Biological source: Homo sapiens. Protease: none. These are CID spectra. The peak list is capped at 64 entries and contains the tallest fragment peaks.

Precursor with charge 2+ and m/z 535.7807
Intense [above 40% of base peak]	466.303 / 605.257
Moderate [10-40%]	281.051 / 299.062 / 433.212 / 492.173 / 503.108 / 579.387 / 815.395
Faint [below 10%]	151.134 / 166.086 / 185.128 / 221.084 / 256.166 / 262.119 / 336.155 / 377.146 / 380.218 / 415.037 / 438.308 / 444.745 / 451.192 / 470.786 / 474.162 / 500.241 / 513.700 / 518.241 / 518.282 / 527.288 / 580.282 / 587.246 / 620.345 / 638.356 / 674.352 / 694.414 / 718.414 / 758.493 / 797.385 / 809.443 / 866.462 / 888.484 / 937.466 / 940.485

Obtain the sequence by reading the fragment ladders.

Taking the precursor at m/z 535.7807 with its charge of 2+, we get a neutral mass of 1069.547 Da.

From the C-terminus, the y series, with water plus one proton (19.018) as its origin:
y2 262.119: +243.101 = tentatively D + Q, or E + N, or G + W, order unknown
y3 377.146: +115.027 = D
y4 492.173: +115.027 = D
y5 605.257: +113.084 = L/I
y7 815.395: +210.138 = tentatively L/I + P, order unknown
From the final y ion to the full peptide (MH+): 255.16 = tentatively R + V, order unknown

The b ions, taken from the N-terminus, build up from a proton (1.007):
b2 185.128: +184.121 = tentatively A + L/I, order unknown
b3 256.166: +71.038 = A
b5 466.303: +210.137 = tentatively L/I + P, order unknown
b6 579.387: +113.084 = L/I
b7 694.414: +115.027 = D
b8 809.443: +115.029 = D
b9 866.462: +57.019 = G
Spacing between the final b ion and MH+ minus water: 186.08 = W

Sequence with mass gaps: {184.121}A{210.137}LDDGW. Leu and Ile weigh the same, so both are written L.

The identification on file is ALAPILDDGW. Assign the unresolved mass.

- AL: calculated 184.121, observed 184.121
- PI: calculated 210.137, observed 210.137
Whole peptide: calculated 1069.544 Da, measured 1069.547.

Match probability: 99%
Labelled peaks: 185.128 = b2 | 256.166 = b3 | 262.119 = y2 | 377.146 = y3 | 438.308 = a5 | 466.303 = b5 | 474.162 = y4-18 | 492.173 = y4 | 579.387 = b6 | 587.246 = y5-18 | 605.257 = y5 | 694.414 = b7 | 797.385 = y7-18 | 809.443 = b8 | 815.395 = y7 | 866.462 = b9